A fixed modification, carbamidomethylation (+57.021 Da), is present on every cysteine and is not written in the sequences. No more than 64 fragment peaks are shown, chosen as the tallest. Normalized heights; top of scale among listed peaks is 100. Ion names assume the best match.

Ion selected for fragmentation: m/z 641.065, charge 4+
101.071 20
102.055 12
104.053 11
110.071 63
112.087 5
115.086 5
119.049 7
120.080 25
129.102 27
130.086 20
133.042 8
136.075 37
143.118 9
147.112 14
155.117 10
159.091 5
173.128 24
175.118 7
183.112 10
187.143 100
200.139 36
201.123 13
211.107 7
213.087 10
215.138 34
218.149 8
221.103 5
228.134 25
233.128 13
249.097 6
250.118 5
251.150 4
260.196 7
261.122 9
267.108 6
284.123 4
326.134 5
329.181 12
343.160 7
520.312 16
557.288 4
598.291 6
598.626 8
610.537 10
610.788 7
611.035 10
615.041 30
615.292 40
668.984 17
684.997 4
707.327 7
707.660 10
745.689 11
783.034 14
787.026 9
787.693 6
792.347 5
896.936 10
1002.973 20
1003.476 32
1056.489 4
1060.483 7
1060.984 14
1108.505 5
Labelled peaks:
- 147.112: y1 +K
- 260.196: y2 +L
- 520.312: y4 +PY
- 896.936: y15(2+)
- 598.291: y15(3+)
- 1002.973: y17(2+) +PD
- 668.984: y17(3+)
- 1060.483: y18(2+) +D
- 707.327: y18(3+)
- 783.034: y20(3+) +NL
- 215.138: b2 +TL
- 329.181: b3 +N
- 557.288: b5 +LD
- 129.102: y1-H2O
- 130.086: y1-NH3
- 1108.505: y19-NH3(2+)
- 1060.984: b19-H2O(2+)
- 187.143: a2
- 200.139: internal-LN-CO
- 213.087: internal-DP
- 228.134: internal-LN
- 233.128: internal-PY-CO
- 249.097: internal-EH-H2O
- 261.122: internal-PY
- 267.108: internal-EH
- 343.160: internal-NLD
- 102.055: imm E
- 104.053: imm M
- 110.071: imm H
- 112.087: imm R-NH3
- 136.075: imm Y
- 598.626: y15(3+) M+1
- 707.660: y18(3+) M+1
- 1003.476: y17(2+) M+1
Likeliest peptide: TLNLDPDYRPTASEAMEHPYLK
Conf.: 90%
Elemental formula: C113H173N29O37S | Monoisotopic mass: 2560.2268 Da | Intensity explained: 66% | Cleavages seen: 8 of 21 | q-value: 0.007 | Observed mass: 2560.231 Da | Order taken from the database: T1-L2, P6-D7, Y8-H18, P19-Y20

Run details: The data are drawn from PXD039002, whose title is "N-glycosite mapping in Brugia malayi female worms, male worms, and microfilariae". The biological source of the sample is Brugia malayi. Conditions of this sample: material: whole worms; time: adult male; treatment: PNGase F deglycosylation in 18O water; extract: total tryptic peptides (no enrichment). For digestion, trypsin was used. The measurements were made on Q Exactive.